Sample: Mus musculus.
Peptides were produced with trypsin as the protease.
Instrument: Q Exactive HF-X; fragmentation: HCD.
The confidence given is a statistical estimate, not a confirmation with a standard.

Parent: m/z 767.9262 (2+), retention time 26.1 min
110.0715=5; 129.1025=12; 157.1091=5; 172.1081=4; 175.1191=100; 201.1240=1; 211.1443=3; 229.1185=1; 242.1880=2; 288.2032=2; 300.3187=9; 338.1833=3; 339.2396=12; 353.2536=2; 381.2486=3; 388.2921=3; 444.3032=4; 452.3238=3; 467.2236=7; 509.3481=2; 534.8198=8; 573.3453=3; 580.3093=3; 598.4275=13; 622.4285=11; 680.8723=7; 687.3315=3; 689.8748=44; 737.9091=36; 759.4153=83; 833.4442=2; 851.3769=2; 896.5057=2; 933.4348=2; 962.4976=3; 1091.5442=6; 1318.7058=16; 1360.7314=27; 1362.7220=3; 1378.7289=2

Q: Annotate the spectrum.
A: y1 = 175.1191; y3 = 444.3032; y4 = 573.3453; y8²⁺ = 534.8198; b2 = 201.1240; b3 = 338.1833; b4 = 467.2236; b5 = 580.3093; b8 = 962.4976; b9 = 1091.5442; b11 = 1360.7314; b11²⁺ = 680.8723; y1-H2O = 157.1091; prec-NH3²⁺ = 759.4153; internal IP = 211.1443; immonium H = 110.0715

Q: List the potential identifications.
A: SIHEIPREELRR (prob. 99%)

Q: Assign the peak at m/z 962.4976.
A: m/z 962.4976 is identified as b8, representing the first 8 residues (SIHEIPRE), charge 1+.

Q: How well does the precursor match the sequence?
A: The deviation from the calculated m/z of 767.9261 is +0.2 ppm.